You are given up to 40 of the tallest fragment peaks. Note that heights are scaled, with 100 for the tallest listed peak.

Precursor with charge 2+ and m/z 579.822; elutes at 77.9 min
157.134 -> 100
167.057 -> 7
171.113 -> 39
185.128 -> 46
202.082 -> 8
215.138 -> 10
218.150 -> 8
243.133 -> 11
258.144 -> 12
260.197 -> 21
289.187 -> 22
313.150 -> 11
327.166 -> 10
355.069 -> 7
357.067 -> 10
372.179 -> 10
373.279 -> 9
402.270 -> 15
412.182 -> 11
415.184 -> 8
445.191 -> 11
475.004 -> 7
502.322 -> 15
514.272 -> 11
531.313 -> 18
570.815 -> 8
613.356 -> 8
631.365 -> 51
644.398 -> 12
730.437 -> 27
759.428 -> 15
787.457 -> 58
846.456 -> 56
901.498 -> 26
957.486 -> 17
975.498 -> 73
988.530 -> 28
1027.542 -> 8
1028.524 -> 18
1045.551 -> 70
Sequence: LGSNGVEEIIK (prob. 0.99)
Modified residues: none
Theoretical neutral mass: 1157.6292 Da
Intensity explained: 51%
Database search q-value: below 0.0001
From protein: Malate dehydrogenase 1 (mdh1, O67655)
Residues: 289-299
Measured neutral mass: 1157.629 Da
Matched peaks:
b2 171.113
SN internal 202.082
EI-CO internal 215.138
EI internal 243.133
b3 258.144
y2 260.197
EEI internal 372.179
y3 373.279
b5-NH3 412.182
GVEE internal 415.184
y4 502.322
y10-H2O++ 514.272
precursor-H2O++ 570.815
y5-H2O 613.356
y5 631.365
y6 730.437
y7 787.457
y8 901.498
y9 988.530
y10-H2O 1027.542
y10-NH3 1028.524
y10 1045.551
Probably co-isolated: ALESDIEIAAK [z=2] - b2 185.128, y2 218.150, y3 289.187, y4 402.270, y5 531.313, y6 644.398, y7 759.428, y8 846.456, y9 975.498

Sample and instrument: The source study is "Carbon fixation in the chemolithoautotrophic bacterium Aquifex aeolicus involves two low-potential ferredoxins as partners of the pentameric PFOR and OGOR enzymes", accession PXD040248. The sample under study is from Aquifex aeolicus. Sample details: strain: VF5; material: cells; medium: SME mineral medium with H2/CO2 and thiosulfate; time: late exponential phase; extract: soluble fraction. Digestion protease: trypsin. Peptides were fragmented with HCD and the spectra were recorded on Q Exactive.